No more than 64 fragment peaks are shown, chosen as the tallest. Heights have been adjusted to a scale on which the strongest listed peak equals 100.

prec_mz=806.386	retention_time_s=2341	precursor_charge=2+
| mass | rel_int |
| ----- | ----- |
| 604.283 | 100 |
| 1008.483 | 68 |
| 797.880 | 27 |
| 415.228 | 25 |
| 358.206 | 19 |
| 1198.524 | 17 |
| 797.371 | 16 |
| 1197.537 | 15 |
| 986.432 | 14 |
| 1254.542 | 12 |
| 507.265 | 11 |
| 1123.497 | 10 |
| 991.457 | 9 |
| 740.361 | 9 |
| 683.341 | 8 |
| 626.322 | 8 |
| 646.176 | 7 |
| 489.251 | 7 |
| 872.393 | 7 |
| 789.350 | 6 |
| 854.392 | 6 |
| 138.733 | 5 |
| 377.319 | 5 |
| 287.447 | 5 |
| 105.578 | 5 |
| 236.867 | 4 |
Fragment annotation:
| m/z | ion |
|---|---|
| 604.28 | b5 |
| 1008.48 | y12 |
| 797.88 | precursor-NH3^2 |
| 415.23 | y5 |
| 358.21 | y4 |
| 797.37 | precursor-H2O^2 |
| 1197.54 | b12 |
| 986.43 | b10 |
| 1254.54 | b13 |
| 1123.50 | y13 |
| 991.46 | y12-NH3 |
| 740.36 | y9 |
| 683.34 | y8 |
| 626.32 | y7 |
| 489.25 | b4 |
| 872.39 | b8 |
| 854.39 | b8-H2O |
Hits:
1. RFGQN[+0.9840]GPNGGPNGPGGK: 0.85
Mods: deamidation on N5 | Matched intensity: 85% | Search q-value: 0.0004 | Observed mass: 1610.757 Da | Residues whose order the peaks leave open: R1-Q4, G6-N8, P11-N12, P14-K17

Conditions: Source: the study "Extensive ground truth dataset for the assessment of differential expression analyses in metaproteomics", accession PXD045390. Proteins were digested with trypsin. The peptide ions were fragmented by HCD; the mass spectrometer was Orbitrap Exploris 480.